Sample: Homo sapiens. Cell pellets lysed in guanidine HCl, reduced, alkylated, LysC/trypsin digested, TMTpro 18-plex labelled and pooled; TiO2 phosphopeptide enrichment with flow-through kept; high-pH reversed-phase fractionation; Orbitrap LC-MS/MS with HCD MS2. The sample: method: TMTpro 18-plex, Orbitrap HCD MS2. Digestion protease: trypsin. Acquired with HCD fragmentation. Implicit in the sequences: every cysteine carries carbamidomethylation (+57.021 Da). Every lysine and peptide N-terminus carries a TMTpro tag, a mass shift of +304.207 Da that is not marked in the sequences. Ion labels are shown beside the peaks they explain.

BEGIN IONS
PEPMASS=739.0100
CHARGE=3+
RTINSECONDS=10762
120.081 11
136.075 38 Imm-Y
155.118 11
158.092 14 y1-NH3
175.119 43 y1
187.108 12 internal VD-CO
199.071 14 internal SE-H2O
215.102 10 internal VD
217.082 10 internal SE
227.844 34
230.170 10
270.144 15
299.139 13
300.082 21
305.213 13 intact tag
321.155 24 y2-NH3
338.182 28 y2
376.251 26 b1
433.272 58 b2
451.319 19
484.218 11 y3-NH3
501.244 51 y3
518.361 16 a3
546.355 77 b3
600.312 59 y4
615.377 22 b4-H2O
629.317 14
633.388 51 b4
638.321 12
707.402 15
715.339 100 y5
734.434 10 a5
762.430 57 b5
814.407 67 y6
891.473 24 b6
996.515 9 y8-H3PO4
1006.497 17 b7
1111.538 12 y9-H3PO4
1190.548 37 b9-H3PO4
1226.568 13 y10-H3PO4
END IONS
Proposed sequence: AGLSEEDDS[+79.9663]LVDVYYR
Reliability: 99%
Calculated monoisotopic mass: 2214.0054 Da; Precursor error: +1.2 ppm; Backbone bonds with an ion: 13 of 15; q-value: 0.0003; Organism: Homo sapiens; Order not fixed by the main ion series: D8-L10